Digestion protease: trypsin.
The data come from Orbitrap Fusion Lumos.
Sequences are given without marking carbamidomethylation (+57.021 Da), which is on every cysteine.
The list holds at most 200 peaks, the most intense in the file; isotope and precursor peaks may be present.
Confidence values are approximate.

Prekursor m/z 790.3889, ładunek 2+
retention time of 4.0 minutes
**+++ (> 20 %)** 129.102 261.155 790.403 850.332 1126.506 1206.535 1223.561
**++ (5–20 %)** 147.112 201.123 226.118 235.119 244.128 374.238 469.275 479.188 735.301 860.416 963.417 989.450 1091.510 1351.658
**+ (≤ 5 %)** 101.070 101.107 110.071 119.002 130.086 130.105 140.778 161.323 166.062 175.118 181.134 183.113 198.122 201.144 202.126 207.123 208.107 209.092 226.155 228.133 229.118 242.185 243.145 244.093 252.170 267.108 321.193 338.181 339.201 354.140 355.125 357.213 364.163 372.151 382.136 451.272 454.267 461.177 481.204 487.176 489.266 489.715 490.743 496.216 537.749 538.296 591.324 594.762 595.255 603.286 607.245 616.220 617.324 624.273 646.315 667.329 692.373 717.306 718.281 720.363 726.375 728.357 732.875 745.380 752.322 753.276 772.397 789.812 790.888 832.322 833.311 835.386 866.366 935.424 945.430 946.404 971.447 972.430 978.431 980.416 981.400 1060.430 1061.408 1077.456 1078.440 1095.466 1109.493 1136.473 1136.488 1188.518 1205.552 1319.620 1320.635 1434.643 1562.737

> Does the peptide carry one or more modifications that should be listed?
No modification to report.

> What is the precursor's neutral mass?
1578.763 Da; that is (m/z − 1.00728) times 2.

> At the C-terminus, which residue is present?
Lysine (K)

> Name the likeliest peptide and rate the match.
DLKPHEDQQDINK 99%

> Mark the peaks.
immonium Q (101.07), immonium K (101.11), immonium H (110.07), y1-H2O (129.10), y1-NH3 (130.09), y1-H2O iso1 (130.11), y1 (147.11), a2 (201.12), a2 iso1 (202.13), PH-CO internal (207.12), KP internal (226.16), IN internal (228.13), b2 (229.12), PH internal (235.12), LK internal (242.19), y2-H2O (243.15), DQ internal (244.09), y2-NH3 (244.13), y2 (261.16), HE internal (267.11), b3-H2O (339.20), b3 (357.21), PHE internal (364.16), DQQ internal (372.15), y3 (374.24), HED internal (382.14), b4 (454.27), PHED internal (479.19), DQQD internal (487.18), y4 (489.27), b9-NH3(2+) (537.75), b5 (591.32), b10-H2O(2+) (594.76), b10-NH3(2+) (595.26), PHEDQ internal (607.25), y5 (617.32), y11-H2O(2+) (667.33), a6 (692.37), b6 (720.36), y6-NH3 (728.36), y12(2+) (732.88), PHEDQQ internal (735.30), y6 (745.38), b7 (835.39), y7 (860.42), y8-H2O (971.45), y8-NH3 (972.43), y8 (989.45), b9 (1091.51), y9-NH3 (1109.49), y9 (1126.51), b10-H2O (1188.52), y10-H2O (1205.55), b10 (1206.54), y10 (1223.56), b11 (1319.62), y11 (1351.66)

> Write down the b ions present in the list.
b2, b3, b4, b5, b6, b7, b9, b10 and b11.

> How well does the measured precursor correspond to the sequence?
The error is -0.3 ppm relative to the theoretical m/z of 790.3892.